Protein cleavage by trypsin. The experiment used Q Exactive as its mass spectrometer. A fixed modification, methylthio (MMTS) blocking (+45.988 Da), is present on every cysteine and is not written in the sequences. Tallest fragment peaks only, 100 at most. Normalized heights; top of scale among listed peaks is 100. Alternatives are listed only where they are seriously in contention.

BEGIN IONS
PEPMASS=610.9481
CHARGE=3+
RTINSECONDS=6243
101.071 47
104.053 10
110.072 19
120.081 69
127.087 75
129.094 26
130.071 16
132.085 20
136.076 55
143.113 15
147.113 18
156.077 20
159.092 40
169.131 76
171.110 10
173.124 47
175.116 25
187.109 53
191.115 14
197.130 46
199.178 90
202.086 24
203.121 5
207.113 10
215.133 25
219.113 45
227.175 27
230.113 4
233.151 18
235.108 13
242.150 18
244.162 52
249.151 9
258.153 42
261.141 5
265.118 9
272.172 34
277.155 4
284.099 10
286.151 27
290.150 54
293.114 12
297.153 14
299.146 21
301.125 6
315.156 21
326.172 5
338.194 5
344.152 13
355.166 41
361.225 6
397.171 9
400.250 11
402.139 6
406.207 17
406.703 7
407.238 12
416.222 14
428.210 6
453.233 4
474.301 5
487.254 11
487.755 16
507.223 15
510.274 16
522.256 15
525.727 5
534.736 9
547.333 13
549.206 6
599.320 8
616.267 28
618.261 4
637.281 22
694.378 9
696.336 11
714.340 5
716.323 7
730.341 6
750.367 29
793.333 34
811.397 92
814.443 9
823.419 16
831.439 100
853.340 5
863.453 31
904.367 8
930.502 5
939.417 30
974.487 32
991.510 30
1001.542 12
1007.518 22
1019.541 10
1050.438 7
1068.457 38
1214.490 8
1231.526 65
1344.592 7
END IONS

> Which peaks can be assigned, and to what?
175.116 y1, 272.172 y2, 547.333 y4, 696.336 y5, 939.417 y7, 1068.457 y8, 534.736 y8^2+, 1231.526 y9, 616.267 y9^2+, 1344.592 y10, 716.323 y11^2+, 286.151 b2, 793.333 y6-NH3, 397.171 y6-NH3^2+, 1050.438 y8-H2O, 525.727 y8-H2O^2+, 1214.490 y9-NH3, 120.081 immonium F, 136.076 immonium Y, 159.092 immonium W

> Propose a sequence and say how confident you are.
VWNSIYEENCFKPR (almost certain, 99%)

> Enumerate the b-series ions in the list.
b2.

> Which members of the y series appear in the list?
y1, y2, y4, y5, y7, y8, y9, y10 and y11.

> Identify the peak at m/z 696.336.
Identity of m/z 696.336: y5 - the last 5 residues (CFKPR), charge 1+.